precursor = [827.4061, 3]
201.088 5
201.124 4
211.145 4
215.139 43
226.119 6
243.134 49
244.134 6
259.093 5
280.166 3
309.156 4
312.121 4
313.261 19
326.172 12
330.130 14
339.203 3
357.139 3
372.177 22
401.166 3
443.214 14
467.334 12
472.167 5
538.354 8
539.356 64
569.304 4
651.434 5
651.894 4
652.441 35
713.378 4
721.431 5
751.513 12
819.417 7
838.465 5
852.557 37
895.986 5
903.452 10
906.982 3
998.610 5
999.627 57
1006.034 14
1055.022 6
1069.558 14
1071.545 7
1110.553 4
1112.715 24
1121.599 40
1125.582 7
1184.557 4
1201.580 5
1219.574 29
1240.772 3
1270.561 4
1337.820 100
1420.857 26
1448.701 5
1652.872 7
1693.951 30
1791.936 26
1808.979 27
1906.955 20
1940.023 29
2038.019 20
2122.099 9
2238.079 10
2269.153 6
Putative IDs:
* IEEAMDGSET(ph)PQLFTVLPEK(+4)R(+6) [fairly high]
* IEEAMDGS(ph)ETPQLFTVLPEK(+4)R(+6) [very low]
The peaks do not settle the modification site.
Formula: C98[13C]6H165[2H]4N26O39PS | Calculated monoisotopic mass: 2479.1951 Da | Mass error: +0.6 ppm | Bond coverage: 14 of 20 | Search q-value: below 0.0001 | Protein: Splicing factor 3B subunit 2 (SF3B2, Q13435) | Neutral mass: 2479.196 Da
Annotated peaks for the first candidate: 313.261 y2 | 539.356 y4 | 652.441 y5 | 751.513 y6 | 852.557 y7 | 999.627 y8 | 1112.715 y9 | 1240.772 y10 | 1337.820 y11 | 1791.936 y15 | 1906.955 y16 | 2038.019 y17 | 1055.022 y18++ | 2238.079 y19 | 243.134 b2 | 372.177 b3 | 443.214 b4 | 1420.857 y12-H3PO4 | 1693.951 y15-H3PO4 | 1808.979 y16-H3PO4 | 1940.023 y17-H3PO4 | 1006.034 y18-H3PO4++ | 2269.153 y20-H3PO4 | 215.139 a2 | 201.088 internal EA | 201.124 internal TV | 211.145 internal LP | 226.119 internal PQ | 259.093 internal EE | 312.121 internal EEA-H2O | 330.130 internal EEA | 339.203 internal PQL

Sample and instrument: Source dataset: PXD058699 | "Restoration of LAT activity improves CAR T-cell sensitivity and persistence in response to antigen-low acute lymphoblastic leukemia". Sample source (organism): Homo sapiens. Proteolysis: trypsin. Acquisition instrument: Q Exactive HF-X. Fragments with a clear isotope pattern were recalculated as singly charged ions.